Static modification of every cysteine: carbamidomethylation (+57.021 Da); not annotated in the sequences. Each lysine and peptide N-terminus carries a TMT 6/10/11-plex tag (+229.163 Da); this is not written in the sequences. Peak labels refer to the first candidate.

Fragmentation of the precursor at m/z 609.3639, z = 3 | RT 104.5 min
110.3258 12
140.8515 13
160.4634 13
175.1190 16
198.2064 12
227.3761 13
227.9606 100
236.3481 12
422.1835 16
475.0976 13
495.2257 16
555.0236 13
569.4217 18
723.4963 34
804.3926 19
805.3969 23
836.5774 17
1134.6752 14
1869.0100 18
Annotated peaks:
175.1190,y1+ +R
422.1835,y3+ +SC
569.4217,b3+ +LIL
723.4963,b5+ +PG
836.5774,b6+ +I
Sequence: LILPGILEQVVSCR (probable, 90%)
Modifications: only the fixed ones
Chemical formula: C79[13C]4H145N20[15N]O22S
Precursor error: +0.0 ppm
Intensity explained: 26%
Bonds covered: 5 of 13
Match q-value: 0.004
Precursor neutral mass: 1825.070 Da
Order not shown by the fragments: L1-L3, P4-G5, L7-V11, S12-C13

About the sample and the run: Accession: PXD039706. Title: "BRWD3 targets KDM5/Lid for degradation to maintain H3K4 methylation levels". The specimen is from Drosophila melanogaster. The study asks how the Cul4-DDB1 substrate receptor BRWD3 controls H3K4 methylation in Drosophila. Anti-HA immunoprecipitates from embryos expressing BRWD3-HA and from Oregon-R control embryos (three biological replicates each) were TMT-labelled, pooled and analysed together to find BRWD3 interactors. The sample: material: embryos; time: 18-24 h after egg laying; extract: anti-HA immunoprecipitation; mixed conditions: BRWD3-HA IP and Oregon-R control IP, 3 replicates each. Protein cleavage by trypsin. Fragment spectra were generated by HCD and measured on Orbitrap Fusion.